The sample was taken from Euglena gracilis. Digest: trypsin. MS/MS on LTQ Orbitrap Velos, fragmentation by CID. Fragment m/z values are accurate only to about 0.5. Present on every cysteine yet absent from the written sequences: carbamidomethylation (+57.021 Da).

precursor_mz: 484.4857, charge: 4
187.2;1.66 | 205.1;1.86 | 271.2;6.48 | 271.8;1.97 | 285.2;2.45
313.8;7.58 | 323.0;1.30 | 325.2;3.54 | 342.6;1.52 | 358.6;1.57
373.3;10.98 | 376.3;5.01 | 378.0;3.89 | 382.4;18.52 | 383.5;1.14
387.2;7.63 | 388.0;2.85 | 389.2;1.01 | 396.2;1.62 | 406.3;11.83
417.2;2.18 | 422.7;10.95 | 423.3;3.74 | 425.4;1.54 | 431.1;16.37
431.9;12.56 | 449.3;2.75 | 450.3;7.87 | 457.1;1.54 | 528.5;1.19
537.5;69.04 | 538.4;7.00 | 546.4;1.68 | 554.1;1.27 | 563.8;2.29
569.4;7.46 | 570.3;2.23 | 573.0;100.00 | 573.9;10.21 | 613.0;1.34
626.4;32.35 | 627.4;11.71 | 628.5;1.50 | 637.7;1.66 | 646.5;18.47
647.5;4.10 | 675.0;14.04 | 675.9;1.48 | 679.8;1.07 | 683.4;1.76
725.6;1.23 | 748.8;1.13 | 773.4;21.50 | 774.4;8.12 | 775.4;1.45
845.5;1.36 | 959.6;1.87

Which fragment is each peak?
y11++ (573.0) | y10++ (537.5) | b6-H2O+ or b12++ (626.4) | b7-H2O+ (773.4) | y11+++ (382.4) | y12++ (646.5) | y13++ (675.0) | y8++ (406.3) | b8-H2O++ (422.7) | b7-H2O+ 13C (774.4) | y13+++ (450.3) | b5-H2O+ (569.4) | y3-H2O+ (271.2) | b3-H2O+ (325.2) | y11-H2O++ (563.8) | y4+ (417.2)

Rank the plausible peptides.
- EGRPFGFADFGAHEQAAK (very strong)

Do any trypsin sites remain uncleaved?
None.

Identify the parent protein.
Polyadenylate-binding protein (PABP1D, A0AA51UD16), residues 221 to 238.

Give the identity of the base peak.
At m/z 573.0 the ion is y11++, which denotes the last 11 residues (ADFGAHEQAAK), charge 2+.